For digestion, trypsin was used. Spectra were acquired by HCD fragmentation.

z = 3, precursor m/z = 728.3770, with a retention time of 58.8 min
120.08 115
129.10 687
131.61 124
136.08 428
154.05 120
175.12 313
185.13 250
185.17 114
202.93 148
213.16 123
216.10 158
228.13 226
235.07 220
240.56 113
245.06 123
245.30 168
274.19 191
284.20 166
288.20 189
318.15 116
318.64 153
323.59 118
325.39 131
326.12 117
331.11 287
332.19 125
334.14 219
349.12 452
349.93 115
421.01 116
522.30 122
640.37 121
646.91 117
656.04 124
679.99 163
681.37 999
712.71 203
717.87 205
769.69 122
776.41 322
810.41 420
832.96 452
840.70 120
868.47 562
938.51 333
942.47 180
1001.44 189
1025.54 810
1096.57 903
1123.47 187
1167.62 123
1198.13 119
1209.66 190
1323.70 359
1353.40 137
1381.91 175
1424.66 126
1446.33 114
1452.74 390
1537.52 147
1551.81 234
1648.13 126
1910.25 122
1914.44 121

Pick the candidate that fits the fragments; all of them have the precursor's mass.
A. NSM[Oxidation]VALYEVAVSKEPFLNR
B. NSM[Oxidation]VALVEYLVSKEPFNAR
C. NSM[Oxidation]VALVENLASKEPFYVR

C, peptide NSM[Oxidation]VALVENLASKEPFYVR.

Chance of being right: 99%
Annotation: 120.08 = immonium F, 136.08 = immonium Y, 175.12 = y1, 185.13 = int(AL), 185.17 = int(LV-CO), 213.16 = int(LV), 228.13 = int(NL), 235.07 = int(SM[Oxidation]), 274.19 = y2, 284.20 = int(VAL), 318.15 = int(M[Oxidation]VA), 331.11 = b3-H2O, 334.14 = int(SM[Oxidation]V), 349.12 = b3, 681.37 = y5, 717.87 = y12-H2O 2+, 776.41 = y13 2+, 810.41 = y6, 832.96 = y14 2+, 868.47 = y15 2+, 938.51 = y7, 1025.54 = y8, 1096.57 = y9, 1209.66 = y10, 1323.70 = y11, 1452.74 = y12, 1551.81 = y13